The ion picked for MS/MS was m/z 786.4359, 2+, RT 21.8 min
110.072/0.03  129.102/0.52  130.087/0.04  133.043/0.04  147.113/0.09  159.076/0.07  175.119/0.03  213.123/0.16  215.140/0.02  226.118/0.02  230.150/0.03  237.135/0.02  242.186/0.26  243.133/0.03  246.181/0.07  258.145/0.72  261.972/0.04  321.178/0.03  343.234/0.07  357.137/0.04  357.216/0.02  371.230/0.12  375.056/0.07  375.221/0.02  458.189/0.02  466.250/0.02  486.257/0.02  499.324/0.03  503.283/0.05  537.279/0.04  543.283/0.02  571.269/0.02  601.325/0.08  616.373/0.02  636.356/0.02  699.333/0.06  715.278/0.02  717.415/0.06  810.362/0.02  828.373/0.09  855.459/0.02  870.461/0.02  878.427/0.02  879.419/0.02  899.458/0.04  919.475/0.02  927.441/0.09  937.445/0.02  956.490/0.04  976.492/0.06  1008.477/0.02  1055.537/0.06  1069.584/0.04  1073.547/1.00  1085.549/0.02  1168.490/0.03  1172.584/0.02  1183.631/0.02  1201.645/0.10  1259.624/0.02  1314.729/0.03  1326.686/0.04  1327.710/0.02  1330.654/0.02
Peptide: TGVLKPGSDTLQEVK
Chance of being right: 99%
Alternative assignments: none close
Explained intensity: 76%
Backbone bonds with an ion: 12 of 14
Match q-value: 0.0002
Ion assignments: 1073.547 = y(10) | 258.145 = b(3) | 129.102 = y(1)-H2O | 242.186 = internal LK | 371.230 = b(4) | 1201.645 = y(11) | 147.113 = y(1) | 601.325 = y(11)++ | 246.181 = y(2) | 159.076 = b(2) | 343.234 = a(4) | 717.415 = y(6) | 1055.537 = y(10)-H2O | 976.492 = y(9) | 503.283 = y(4) | 537.279 = y(10)++ | 130.087 = y(1)-NH3 | 1069.584 = b(11) | 1326.686 = b(13) | 1314.729 = y(12) | 230.150 = a(3) | 499.324 = b(5) | 375.221 = y(3) | 357.216 = y(3)-H2O | 571.269 = internal PGSDTL | 215.140 = internal TL | 486.257 = y(4)-NH3 | 855.459 = b(9) | 458.189 = internal PGSDT | 616.373 = y(5) | 919.475 = y(8) | 1183.631 = y(11)-H2O

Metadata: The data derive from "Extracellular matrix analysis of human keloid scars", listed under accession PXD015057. The sample comes from Homo sapiens. Proteins were proteolysed with trypsin. The data come from Q Exactive.